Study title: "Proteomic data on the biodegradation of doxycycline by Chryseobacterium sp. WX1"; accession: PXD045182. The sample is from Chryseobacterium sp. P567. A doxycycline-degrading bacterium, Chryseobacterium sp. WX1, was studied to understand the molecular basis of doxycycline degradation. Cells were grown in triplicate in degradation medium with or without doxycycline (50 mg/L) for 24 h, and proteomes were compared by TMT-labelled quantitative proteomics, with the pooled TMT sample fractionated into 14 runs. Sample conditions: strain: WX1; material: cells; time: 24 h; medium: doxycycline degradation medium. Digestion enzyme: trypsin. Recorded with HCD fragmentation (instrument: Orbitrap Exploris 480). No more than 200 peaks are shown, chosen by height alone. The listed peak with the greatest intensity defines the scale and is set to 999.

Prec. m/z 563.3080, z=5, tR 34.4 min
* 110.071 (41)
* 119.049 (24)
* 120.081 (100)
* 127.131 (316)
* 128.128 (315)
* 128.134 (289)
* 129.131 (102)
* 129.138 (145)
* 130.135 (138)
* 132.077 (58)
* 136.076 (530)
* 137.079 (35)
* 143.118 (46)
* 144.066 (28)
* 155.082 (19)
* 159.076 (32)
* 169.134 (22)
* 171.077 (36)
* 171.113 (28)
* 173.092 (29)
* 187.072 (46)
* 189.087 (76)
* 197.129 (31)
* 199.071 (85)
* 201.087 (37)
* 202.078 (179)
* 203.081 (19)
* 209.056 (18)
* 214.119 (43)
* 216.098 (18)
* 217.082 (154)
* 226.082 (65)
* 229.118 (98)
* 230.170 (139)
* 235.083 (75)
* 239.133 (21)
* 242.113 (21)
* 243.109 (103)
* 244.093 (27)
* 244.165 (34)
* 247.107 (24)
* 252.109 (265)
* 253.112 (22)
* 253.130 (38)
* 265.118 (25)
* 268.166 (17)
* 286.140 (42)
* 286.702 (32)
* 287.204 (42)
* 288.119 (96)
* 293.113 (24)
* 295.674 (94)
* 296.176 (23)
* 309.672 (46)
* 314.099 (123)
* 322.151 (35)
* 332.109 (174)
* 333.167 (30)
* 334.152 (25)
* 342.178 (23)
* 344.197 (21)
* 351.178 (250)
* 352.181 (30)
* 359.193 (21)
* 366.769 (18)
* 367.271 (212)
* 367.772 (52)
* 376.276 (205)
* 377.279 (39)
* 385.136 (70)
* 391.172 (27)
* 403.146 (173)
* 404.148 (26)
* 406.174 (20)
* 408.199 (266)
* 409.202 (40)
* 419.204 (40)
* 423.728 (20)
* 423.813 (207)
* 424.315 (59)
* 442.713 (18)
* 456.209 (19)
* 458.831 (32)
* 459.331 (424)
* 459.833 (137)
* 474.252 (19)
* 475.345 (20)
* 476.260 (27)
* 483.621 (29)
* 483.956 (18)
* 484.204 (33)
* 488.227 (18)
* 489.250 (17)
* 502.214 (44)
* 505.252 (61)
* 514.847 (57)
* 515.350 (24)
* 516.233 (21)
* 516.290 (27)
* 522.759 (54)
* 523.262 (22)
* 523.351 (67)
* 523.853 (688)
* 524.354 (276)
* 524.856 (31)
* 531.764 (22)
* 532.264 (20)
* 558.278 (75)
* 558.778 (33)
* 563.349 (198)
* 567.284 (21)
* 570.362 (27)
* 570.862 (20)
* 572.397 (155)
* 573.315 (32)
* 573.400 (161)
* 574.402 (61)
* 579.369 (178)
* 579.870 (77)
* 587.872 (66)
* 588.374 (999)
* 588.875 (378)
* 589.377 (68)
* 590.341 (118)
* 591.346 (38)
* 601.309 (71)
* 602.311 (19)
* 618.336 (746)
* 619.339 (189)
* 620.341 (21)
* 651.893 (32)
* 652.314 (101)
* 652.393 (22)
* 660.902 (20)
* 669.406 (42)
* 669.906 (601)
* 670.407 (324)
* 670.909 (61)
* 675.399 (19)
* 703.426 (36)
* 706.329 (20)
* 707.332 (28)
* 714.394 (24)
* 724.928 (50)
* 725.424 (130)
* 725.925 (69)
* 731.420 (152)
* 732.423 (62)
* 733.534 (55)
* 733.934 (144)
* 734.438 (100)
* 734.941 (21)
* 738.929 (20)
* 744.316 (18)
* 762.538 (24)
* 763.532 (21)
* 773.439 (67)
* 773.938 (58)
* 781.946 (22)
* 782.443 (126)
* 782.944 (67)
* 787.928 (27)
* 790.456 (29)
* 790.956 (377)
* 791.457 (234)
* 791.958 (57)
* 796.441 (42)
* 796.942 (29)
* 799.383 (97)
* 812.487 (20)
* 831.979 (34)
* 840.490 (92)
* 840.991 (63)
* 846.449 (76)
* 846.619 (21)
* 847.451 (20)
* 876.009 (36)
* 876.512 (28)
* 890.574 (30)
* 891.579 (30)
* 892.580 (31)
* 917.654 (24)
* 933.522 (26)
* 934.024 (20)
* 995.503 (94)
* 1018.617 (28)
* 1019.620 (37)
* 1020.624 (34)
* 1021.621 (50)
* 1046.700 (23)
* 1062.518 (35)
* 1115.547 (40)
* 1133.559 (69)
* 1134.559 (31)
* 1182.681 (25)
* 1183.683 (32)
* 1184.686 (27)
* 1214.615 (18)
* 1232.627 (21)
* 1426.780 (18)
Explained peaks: 376.276 y1 | 733.534 y2 | 367.271 y2++ | 846.619 y3 | 423.813 y3++ | 917.654 y4 | 459.331 y4++ | 1046.700 y5 | 523.853 y5++ | 588.374 y6++ | 669.906 y7++ | 733.934 y8++ | 790.956 y9++ | 840.490 y10++ | 876.009 y11++ | 933.522 y12++ | 252.109 b2 | 351.178 b3 | 408.199 b4 | 505.252 b5 | 253.130 b5++ | 618.336 b6 | 309.672 b6++ | 731.420 b7 | 846.449 b8 | 423.728 b8++ | 474.252 b9++ | 1062.518 b10 | 531.764 b10++ | 1133.559 b11 | 567.284 b11++ | 1232.627 b12 | 514.847 y5-H2O++ | 579.369 y6-H2O++ | 660.902 y7-H2O++ | 724.928 y8-H2O++ | 725.424 y8-NH3++ | 781.946 y9-H2O++ | 782.443 y9-NH3++ | 831.979 y10-NH3++ | 235.083 b2-NH3 | 333.167 b3-H2O | 334.152 b3-NH3 | 391.172 b4-NH3 | 488.227 b5-NH3 | 601.309 b6-NH3 | 714.394 b7-NH3 | 522.759 b10-H2O++ | 1115.547 b11-H2O | 558.278 b11-H2O++ | 1214.615 b12-H2O | 590.341 a6 | 703.426 a7 | 143.118 internal AV-CO | 155.082 internal GP | 159.076 internal DA-CO | 171.113 internal AV | 173.092 internal EA-CO | 187.072 internal DA | 189.087 internal DT-CO | 199.071 internal DT-H2O | 201.087 internal EA | 214.119 internal VN | 217.082 internal DT | 229.118 internal ID | 243.109 internal NQ | 265.118 internal YE-CO | 268.166 internal GPL | 286.140 internal DAV | 288.119 internal TDA | 293.113 internal YE | 314.099 internal DTD-H2O | 332.109 internal DTD | 342.178 internal VNQ | 403.146 internal DTDA | 406.174 internal NQY | 110.071 imm H | 136.076 imm Y | 230.170 whole tag | 127.131 tag reporter | 128.128 tag reporter | 128.134 tag reporter | 129.131 tag reporter | 129.138 tag reporter | 130.135 tag reporter | 137.079 imm Y M+1 | 253.112 b2 M+1 | 352.181 b3 M+1 | 367.772 y2++ M+1 | 377.279 y1 M+1 | 404.148 internal DTDA M+1 | 409.202 b4 M+1 | 424.315 y3++ M+1 | 459.833 y4++ M+1 | 515.350 y5-H2O++ M+1 | 523.262 b10-H2O++ M+1 | 524.354 y5++ M+1 | 524.856 y5++ M+2 | 532.264 b10++ M+1 | 558.778 b11-H2O++ M+1 | 579.870 y6-H2O++ M+1 | 588.875 y6++ M+1 | 589.377 y6++ M+2 | 591.346 a6 M+1 | 602.311 b6-NH3 M+1 | 619.339 b6 M+1 | 620.341 b6 M+2 | 670.407 y7++ M+1 | 670.909 y7++ M+2 | 725.925 y8-NH3++ M+1 | 732.423 b7 M+1 | 734.438 y8++ M+1 | 734.941 y8++ M+2 | 782.944 y9-NH3++ M+1 | 791.457 y9++ M+1 | 791.958 y9++ M+2 | 840.991 y10++ M+1 | 847.451 b8 M+1 | 876.512 y11++ M+1 | 934.024 y12++ M+1 | 1134.559 b11 M+1
Candidate peptides:
1. NHVGPLIDTDAVNQYEEAIK(tmt)K(tmt) | 0.99
Molecular formula: C119[13C]8H204N30[15N]2O39 | Theoretical neutral mass: 2811.5173 Da | Precursor error: -4.8 ppm | Bond coverage: 19 of 20 | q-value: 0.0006 | Order taken from the database: N1-H2